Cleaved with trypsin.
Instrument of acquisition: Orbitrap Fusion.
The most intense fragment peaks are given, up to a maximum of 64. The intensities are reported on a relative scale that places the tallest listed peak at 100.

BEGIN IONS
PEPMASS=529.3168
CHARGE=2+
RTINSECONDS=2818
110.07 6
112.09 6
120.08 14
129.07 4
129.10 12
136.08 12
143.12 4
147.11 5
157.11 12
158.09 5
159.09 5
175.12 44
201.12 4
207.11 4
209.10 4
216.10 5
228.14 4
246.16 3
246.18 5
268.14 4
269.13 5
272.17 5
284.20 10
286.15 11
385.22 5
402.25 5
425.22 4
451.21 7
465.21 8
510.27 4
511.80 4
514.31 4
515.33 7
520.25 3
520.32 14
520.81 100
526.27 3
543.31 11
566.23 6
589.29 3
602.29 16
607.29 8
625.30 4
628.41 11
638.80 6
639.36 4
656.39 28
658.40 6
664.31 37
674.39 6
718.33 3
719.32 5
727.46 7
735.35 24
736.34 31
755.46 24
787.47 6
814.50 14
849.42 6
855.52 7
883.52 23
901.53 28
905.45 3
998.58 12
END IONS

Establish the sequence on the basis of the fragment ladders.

The precursor m/z of 529.3168 at charge 2+ translates to a neutral mass of 1056.619 Da.

In the y series, reading runs from the C-terminus and begins at water plus a proton (19.018):
y1 175.12: +156.10 = R
y3 402.25: +227.13 = a gap consistent with A + R, or L/I + N, or Q + V
y4 515.33: +113.08 = L/I
y6 814.50: +299.17 = a gap consistent with L/I + W
y7 901.53: +87.03 = S
From the final y ion to the full peptide (MH+): 156.10 = R

Reading the b ions from the N-terminus, with a proton (1.007) as the start:
b? 543.31: +542.30 = a stretch of undetermined residues
b? 656.39: +113.08 = L/I
b? 755.46: +99.07 = V
b? 883.52: +128.06 = Q
From the last b ion up to MH+ less water: 156.10 = R

Together the steps give RS(299.17 Da)LVQR, with each open stretch written as its mass. L stands for leucine or isoleucine, which have the same mass.

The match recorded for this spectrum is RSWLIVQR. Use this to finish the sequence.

- WL: calculated 299.163, observed 299.17
The whole peptide comes to 1056.619 Da, against 1056.619 measured.

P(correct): 99%
Annotated peaks: imm(R-NH3) (112.09); y1-H2O (157.11); y1-NH3 (158.09); imm(W) (159.09); y1 (175.12); internal VQ (228.14); y2-NH3 (286.15); y3-NH3 (385.22); y3 (402.25); y4 (515.33); prec-H2O++ (520.32); prec-NH3++ (520.81); b4-NH3 (526.27); b4 (543.31); b5-NH3 (639.36); b5 (656.39); a6 (727.46); b6 (755.46); y6 (814.50); a7 (855.52); b7 (883.52); y7 (901.53)